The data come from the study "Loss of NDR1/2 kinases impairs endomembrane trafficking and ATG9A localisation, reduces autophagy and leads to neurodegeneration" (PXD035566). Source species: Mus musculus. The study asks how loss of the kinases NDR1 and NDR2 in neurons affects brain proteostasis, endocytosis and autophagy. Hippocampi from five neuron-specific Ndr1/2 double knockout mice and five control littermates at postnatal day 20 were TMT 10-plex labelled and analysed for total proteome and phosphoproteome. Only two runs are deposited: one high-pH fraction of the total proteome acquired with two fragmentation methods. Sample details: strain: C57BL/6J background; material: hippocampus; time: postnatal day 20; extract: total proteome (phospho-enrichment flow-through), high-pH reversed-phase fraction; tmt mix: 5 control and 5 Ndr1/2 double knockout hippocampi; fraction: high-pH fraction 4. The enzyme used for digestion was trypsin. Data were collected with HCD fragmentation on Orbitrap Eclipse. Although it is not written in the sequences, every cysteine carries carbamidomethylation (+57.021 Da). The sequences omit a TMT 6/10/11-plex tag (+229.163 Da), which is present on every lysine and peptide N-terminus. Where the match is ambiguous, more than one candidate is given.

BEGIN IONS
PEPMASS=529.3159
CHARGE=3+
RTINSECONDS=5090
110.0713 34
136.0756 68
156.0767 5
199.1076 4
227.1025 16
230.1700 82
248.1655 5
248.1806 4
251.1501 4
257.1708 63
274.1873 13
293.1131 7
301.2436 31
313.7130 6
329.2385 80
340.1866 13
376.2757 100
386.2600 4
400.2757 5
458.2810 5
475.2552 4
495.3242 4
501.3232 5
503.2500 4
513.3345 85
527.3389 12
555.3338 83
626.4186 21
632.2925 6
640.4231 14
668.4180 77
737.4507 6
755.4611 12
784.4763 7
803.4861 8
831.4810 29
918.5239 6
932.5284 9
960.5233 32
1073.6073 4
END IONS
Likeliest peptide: VPELYEIHK
Confidence: 0.99
Alternatives: nothing close
Intensity explained: 94%; Source protein: Breakpoint cluster region protein (Bcr, Q6PAJ1); Species: Mus musculus; Residues the ladder does not order: P2-E3
Ion assignments: 376.28 = y1+; 513.33 = y2+; 257.17 = y2++; 626.42 = y3+; 313.71 = y3++; 755.46 = y4+; 918.52 = y5+; 329.24 = b1+; 555.33 = b3+; 668.42 = b4+; 831.48 = b5+; 960.52 = b6+; 1073.61 = b7+; 495.32 = y2-H2O+; 737.45 = y4-H2O+; 301.24 = a1+; 527.34 = a3+; 640.42 = a4+; 803.49 = a5+; 932.53 = a6+; 199.11 = internal-PE-CO; 227.10 = internal-PE; 251.15 = internal-IH; 293.11 = internal-YE; 340.19 = internal-PEL; 503.25 = internal-PELY; 632.29 = internal-PELYE; 110.07 = imm. H; 136.08 = imm. Y; 230.17 = whole tag